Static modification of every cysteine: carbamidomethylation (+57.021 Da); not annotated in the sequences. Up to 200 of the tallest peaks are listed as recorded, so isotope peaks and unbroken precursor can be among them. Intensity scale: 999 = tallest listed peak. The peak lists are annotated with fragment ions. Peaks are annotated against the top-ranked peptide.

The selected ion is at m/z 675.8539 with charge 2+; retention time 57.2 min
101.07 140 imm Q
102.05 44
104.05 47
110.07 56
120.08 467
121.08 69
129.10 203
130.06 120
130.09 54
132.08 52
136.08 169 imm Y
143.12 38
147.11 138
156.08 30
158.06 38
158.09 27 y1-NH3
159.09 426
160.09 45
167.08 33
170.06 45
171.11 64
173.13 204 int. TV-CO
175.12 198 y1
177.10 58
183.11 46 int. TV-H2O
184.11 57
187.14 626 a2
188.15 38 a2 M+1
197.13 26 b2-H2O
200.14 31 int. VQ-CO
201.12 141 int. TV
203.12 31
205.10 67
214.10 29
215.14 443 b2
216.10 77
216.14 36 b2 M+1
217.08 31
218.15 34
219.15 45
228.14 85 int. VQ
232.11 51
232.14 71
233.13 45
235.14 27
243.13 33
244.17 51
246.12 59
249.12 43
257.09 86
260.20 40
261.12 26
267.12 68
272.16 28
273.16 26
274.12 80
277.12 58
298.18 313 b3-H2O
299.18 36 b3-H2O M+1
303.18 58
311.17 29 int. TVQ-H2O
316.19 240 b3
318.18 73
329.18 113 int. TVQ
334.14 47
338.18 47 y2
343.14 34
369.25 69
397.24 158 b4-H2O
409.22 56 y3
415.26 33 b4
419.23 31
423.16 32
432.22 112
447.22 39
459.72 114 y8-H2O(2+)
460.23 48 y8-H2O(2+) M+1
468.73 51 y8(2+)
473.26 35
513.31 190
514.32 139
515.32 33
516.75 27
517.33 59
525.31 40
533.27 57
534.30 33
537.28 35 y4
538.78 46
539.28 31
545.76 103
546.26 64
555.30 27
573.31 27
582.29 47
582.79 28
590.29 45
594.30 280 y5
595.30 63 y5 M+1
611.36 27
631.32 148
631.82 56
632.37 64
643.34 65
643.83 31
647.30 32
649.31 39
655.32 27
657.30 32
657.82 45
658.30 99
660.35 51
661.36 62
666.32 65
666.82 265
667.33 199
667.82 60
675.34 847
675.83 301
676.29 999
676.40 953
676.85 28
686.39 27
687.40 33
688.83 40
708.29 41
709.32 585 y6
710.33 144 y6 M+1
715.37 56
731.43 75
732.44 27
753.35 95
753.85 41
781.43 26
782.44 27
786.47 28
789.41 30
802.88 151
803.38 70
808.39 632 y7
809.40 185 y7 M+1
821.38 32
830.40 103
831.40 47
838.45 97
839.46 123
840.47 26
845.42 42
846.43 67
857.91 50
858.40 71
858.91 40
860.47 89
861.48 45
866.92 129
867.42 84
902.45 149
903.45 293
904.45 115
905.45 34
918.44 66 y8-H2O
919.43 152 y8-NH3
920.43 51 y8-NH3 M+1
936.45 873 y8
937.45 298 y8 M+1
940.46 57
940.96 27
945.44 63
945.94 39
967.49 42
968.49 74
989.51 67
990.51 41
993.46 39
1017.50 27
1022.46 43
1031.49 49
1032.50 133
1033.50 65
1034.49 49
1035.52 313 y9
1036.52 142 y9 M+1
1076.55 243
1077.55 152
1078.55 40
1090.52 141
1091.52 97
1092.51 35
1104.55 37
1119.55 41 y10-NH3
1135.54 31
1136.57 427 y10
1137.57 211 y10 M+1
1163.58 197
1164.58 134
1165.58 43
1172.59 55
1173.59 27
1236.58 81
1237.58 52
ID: TLTVQVDGQAYR, near certain
Modifications: none | Backbone bonds with an ion: 10 of 11 | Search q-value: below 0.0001

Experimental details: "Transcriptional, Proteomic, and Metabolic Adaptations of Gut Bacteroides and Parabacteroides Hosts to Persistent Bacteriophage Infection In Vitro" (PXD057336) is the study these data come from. Protein cleavage by trypsin. Peptides were fragmented with HCD and the spectra were recorded on Orbitrap Exploris 480.